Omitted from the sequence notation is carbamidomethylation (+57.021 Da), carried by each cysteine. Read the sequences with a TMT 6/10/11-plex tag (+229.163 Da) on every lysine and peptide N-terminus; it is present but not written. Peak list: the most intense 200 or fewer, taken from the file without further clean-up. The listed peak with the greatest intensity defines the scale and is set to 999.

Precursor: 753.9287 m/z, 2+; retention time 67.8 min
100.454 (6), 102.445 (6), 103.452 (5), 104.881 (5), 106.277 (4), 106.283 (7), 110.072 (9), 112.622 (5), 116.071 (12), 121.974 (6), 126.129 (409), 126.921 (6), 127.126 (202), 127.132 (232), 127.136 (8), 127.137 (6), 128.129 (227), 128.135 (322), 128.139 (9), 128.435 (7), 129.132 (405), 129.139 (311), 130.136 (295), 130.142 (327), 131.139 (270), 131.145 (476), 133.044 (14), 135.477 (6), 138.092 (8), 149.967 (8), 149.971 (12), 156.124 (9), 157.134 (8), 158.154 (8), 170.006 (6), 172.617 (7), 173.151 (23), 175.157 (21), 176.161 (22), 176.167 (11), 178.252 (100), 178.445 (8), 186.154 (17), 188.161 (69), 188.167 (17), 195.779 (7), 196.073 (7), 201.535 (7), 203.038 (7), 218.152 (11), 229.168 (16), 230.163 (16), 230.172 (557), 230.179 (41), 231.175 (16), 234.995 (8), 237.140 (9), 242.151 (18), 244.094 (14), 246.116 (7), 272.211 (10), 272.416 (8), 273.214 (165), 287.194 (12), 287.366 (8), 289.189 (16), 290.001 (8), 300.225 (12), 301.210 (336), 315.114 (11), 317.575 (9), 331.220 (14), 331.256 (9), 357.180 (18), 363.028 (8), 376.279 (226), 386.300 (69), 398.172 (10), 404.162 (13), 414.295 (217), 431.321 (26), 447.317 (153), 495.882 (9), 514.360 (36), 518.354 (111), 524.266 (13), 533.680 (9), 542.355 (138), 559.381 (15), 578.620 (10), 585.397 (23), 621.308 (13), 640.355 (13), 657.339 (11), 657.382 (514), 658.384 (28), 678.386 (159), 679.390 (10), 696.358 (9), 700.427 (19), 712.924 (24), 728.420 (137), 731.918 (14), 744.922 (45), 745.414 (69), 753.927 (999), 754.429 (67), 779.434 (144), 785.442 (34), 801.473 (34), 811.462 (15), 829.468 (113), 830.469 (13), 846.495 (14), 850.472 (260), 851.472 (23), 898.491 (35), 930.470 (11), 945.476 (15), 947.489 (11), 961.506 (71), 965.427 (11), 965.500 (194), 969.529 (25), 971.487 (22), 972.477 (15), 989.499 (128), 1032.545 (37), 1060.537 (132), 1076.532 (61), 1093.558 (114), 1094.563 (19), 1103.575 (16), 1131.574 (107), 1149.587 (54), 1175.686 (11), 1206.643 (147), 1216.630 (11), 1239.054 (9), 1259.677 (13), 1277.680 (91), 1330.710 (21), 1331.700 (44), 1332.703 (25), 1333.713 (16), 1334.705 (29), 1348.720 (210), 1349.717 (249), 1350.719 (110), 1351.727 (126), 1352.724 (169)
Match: ALQDATCAAK (confidence 0.99)
Modified residues: only the fixed ones
Molecular formula: C58[13C]8H113N15[15N]2O20S
Calculated monoisotopic mass: 1505.8278 Da
Bond coverage: 9 of 9
Source protein: Glutamine synthetase catalytic region (Dhaf_1327, B8G265)
Protein positions: 636-645
Protein's organism: Desulfitobacterium hafniense
Order taken from the database: none
Peaks accounted for: reporter ion at 126.129; reporter ion at 127.126; reporter ion at 127.132; reporter ion at 127.136; reporter ion at 127.137; reporter ion at 128.129; reporter ion at 128.135; reporter ion at 128.139; reporter ion at 129.132; reporter ion at 129.139; reporter ion at 130.136; reporter ion at 130.142; reporter ion at 131.139; reporter ion at 131.145; immonium C(cam) at 133.044; whole tag at 230.172; whole tag iso1 at 231.175; int(LQ) at 242.151; int(QD) at 244.094; a1 at 273.214; b1 at 301.210; int(LQD) at 357.180; y1 at 376.279; a2 at 386.300; int(ATCA) at 404.162; b2 at 414.295; y2 at 447.317; a3 at 514.360; y3 at 518.354; b3 at 542.355; b4-NH3 at 640.355; b4 at 657.382; b4 iso1 at 658.384; y4 at 678.386; y4 iso1 at 679.390; a5 at 700.427; b5 at 728.420; parent-H2O²⁺ at 744.922; parent-NH3²⁺ at 745.414; parent²⁺ at 753.927; parent²⁺ iso1 at 754.429; y5 at 779.434; a6 at 801.473; b6-H2O at 811.462; b6 at 829.468; b6 iso1 at 830.469; y6 at 850.472; y6 iso1 at 851.472; y7-H2O at 947.489; a7 at 961.506; y7 at 965.500; b7-H2O at 971.487; b7-NH3 at 972.477; b7 at 989.499; a8 at 1032.545; b8 at 1060.537; y8-NH3 at 1076.532; y8 at 1093.558; y8 iso1 at 1094.563; a9 at 1103.575; b9 at 1131.574; y9 at 1206.643

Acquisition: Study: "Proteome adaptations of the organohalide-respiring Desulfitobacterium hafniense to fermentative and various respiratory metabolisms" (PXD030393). Source organism: Desulfitobacterium hafniense DCB-2. Conditions of this sample: strain: DCB-2; material: cells; extract: OFF-Gel peptide fraction; fraction: 04. The proteins were cleaved with trypsin. MS instrument: Orbitrap Fusion Lumos | fragmentation: HCD.